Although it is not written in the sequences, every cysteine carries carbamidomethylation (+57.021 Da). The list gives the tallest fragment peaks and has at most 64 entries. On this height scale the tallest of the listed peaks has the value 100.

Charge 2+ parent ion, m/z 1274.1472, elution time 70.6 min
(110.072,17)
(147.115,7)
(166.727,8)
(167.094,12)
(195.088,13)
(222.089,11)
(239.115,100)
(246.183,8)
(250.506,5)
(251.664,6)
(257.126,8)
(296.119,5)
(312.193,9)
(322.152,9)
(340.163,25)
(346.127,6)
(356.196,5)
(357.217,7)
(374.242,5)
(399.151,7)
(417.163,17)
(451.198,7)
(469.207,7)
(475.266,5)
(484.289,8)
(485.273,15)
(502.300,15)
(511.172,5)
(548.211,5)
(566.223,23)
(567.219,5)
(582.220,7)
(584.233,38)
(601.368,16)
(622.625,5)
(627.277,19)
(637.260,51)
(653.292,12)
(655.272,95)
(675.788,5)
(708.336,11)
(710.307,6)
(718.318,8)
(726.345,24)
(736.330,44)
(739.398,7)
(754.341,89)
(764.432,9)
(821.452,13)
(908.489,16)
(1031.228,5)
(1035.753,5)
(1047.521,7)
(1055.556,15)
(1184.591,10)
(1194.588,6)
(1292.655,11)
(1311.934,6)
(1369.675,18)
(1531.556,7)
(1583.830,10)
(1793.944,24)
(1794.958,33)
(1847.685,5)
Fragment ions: [(110.07, "imm(H)"), (147.12, "y(1)"), (239.12, "b(2)"), (246.18, "y(2)"), (257.13, "internal QQ"), (312.19, "internal PLT"), (322.15, "b(3)-H2O"), (340.16, "b(3)"), (346.13, "internal TQ[Deamidated]D"), (356.20, "internal VQQ"), (357.22, "y(3)-NH3"), (374.24, "y(3)"), (417.16, "internal TQ[Deamidated]DA"), (451.20, "b(4)-H2O"), (469.21, "b(4)"), (484.29, "y(4)-H2O"), (485.27, "y(4)-NH3"), (502.30, "y(4)"), (566.22, "b(5)-H2O"), (584.23, "b(5)"), (601.37, "y(5)"), (627.28, "a(6)"), (637.26, "b(6)-H2O"), (655.27, "b(6)"), (726.35, "a(7)"), (736.33, "b(7)-H2O"), (754.34, "b(7)"), (764.43, "y(6)"), (821.45, "y(7)"), (908.49, "y(8)"), (1047.52, "b(10)-H2O"), (1055.56, "y(9)"), (1184.59, "y(10)"), (1369.68, "y(12)"), (1793.94, "y(16)"), (1794.96, "y(16) M+1")]
Putative peptide: THTQ[Deamidated]DAVPLTLGQEFSGYVQQVK (very strong)
PTMs: deamidation on Q4
Theoretical neutral mass: 2546.2653 Da
Error: +5.7 ppm
Share of listed intensity explained: 80%
Protein match: Fumarate hydratase, mitochondrial (FH, P07954)
Location: 234-256
Taxon: Homo sapiens

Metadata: This sample is of Homo sapiens origin. Experimental condition: clinical group: histologically normal; time: adult; material: heart; extract: basic reversed-phase peptide fractionation; method: basic reversed-phase fractionation, LTQ Orbitrap Velos; fraction: 23. Peptides were produced with trypsin as the protease. Spectra were acquired by HCD fragmentation.